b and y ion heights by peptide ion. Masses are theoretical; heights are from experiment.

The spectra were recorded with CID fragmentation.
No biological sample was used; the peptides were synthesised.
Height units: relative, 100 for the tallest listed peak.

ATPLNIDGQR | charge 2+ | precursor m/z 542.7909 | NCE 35
{173.092, 1} = b2+
{175.119, 1} = y1+
{270.145, 1} = b3+
{303.178, 1} = y2+
{351.680, 1} = y6++
{360.199, 1} = y3+
{383.229, 1} = b4+
{456.749, 100} = y8++
{475.226, 3} = y4+
{497.272, 1} = b5+
{507.272, 1} = y9++
{588.310, 1} = y5+
{610.356, 1} = b6+
{702.353, 3} = y6+
{725.383, 1} = b7+
{782.404, 1} = b8+
{815.437, 1} = y7+
{910.463, 1} = b9+
{912.490, 6} = y8+

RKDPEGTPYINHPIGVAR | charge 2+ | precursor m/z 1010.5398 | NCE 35
{285.203, 1} = b2+
{400.230, 51} = b3+
{402.246, 1} = y4+
{497.283, 1} = b4+
{515.330, 1} = y5+
{522.759, 1} = b9++
{579.301, 1} = b10++
{612.383, 5} = y6+
{626.326, 10} = b5+
{636.323, 1} = b11++
{683.347, 2} = b6+
{697.881, 1} = y13++
{704.852, 1} = b12++
{749.442, 5} = y7+
{753.378, 1} = b13++
{762.402, 1} = y14++
{784.395, 2} = b7+
{809.920, 2} = b14++
{810.928, 3} = y15++
{838.431, 1} = b15++
{863.485, 5} = y8+
{868.442, 1} = y16++
{881.448, 4} = b8+
{923.484, 3} = b17++
{932.489, 4} = y17++
{976.569, 3} = y9+
{1044.511, 1} = b9+
{1139.632, 1} = y10+
{1157.595, 1} = b10+
{1236.685, 8} = y11+
{1271.638, 2} = b11+
{1337.732, 2} = y12+
{1394.754, 13} = y13+
{1408.697, 4} = b12+
{1618.834, 1} = b14+
{1620.849, 100} = y15+
{1735.876, 2} = y16+
{1774.923, 1} = b16+
{1845.961, 2} = b17+
{1863.971, 1} = y17+

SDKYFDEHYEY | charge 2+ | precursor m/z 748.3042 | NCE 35
{311.124, 3} = y2+
{321.150, 1} = b5++
{331.161, 5} = b3+
{370.648, 1} = y5++
{428.161, 1} = y6++
{443.185, 1} = b7++
{474.187, 6} = y3+
{494.225, 23} = b4+
{511.714, 12} = b8++
{583.227, 1} = y8++
{593.246, 20} = b9++
{611.246, 14} = y4+
{641.293, 14} = b5+
{647.275, 33} = y9++
{657.767, 100} = b10++
{704.788, 4} = y10++
{740.289, 6} = y5+
{756.320, 21} = b6+
{855.316, 23} = y6+
{885.362, 9} = b7+
{1002.384, 30} = y7+
{1022.421, 26} = b8+
{1165.447, 28} = y8+
{1185.485, 19} = b9+
{1293.542, 1} = y9+
{1314.527, 3} = b10+
{1408.569, 1} = y10+

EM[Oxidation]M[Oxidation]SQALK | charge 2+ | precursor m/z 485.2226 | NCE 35
{147.113, 39} = y1+
{230.150, 6} = y4++
{260.197, 61} = y2+
{277.085, 5} = b2+
{331.234, 100} = y3+
{347.184, 24} = y6++
{420.701, 32} = y7++
{424.121, 27} = b3+
{459.293, 39} = y4+
{511.153, 14} = b4+
{546.325, 61} = y5+
{693.360, 61} = y6+
{710.248, 3} = b6+
{823.332, 16} = b7+
{840.395, 4} = y7+

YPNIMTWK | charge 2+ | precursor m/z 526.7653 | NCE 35
{147.113, 1} = y1+
{261.123, 10} = b2+
{283.144, 1} = y4++
{333.192, 4} = y2+
{339.686, 1} = y5++
{375.166, 3} = b3+
{396.707, 2} = y6++
{434.240, 8} = y3+
{445.234, 100} = y7++
{488.250, 8} = b4+
{565.280, 21} = y4+
{619.291, 3} = b5+
{678.364, 9} = y5+
{720.339, 3} = b6+
{792.407, 45} = y6+
{889.460, 23} = y7+
{906.418, 3} = b7+

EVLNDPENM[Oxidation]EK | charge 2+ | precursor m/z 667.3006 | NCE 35
{229.118, 6} = b2+
{276.155, 3} = y2+
{333.642, 1} = y5++
{342.202, 5} = b3+
{382.168, 2} = y6++
{423.191, 9} = y3+
{456.245, 5} = b4+
{496.703, 15} = y8++
{537.234, 12} = y4+
{553.245, 100} = y9++
{571.272, 18} = b5+
{602.779, 2} = y10++
{763.329, 92} = y6+
{797.368, 2} = b7+
{878.356, 39} = y7+
{911.411, 2} = b8+
{992.399, 27} = y8+
{1058.446, 3} = b9+
{1105.483, 10} = y9+
{1187.489, 2} = b10+
{1204.551, 1} = y10+

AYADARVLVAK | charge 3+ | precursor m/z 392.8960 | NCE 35
{147.113, 2} = y1+
{159.113, 2} = y3++
{215.655, 1} = y4++
{218.150, 1} = y2+
{235.108, 100} = b2+
{265.189, 1} = y5++
{306.145, 11} = b3+
{317.218, 3} = y3+
{324.659, 2} = b6++
{343.240, 2} = y6++
{374.193, 5} = b7++
{421.172, 36} = b4+
{430.302, 3} = y4+
{430.735, 3} = b8++
{492.209, 1} = b5+
{515.788, 1} = b10++
{529.371, 2} = y5+
{553.322, 77} = y10++
{648.310, 1} = b6+
{685.472, 1} = y6+
{747.378, 1} = b7+
{756.509, 1} = y7+
{860.462, 1} = b8+
{871.536, 1} = y8+
{959.531, 1} = b9+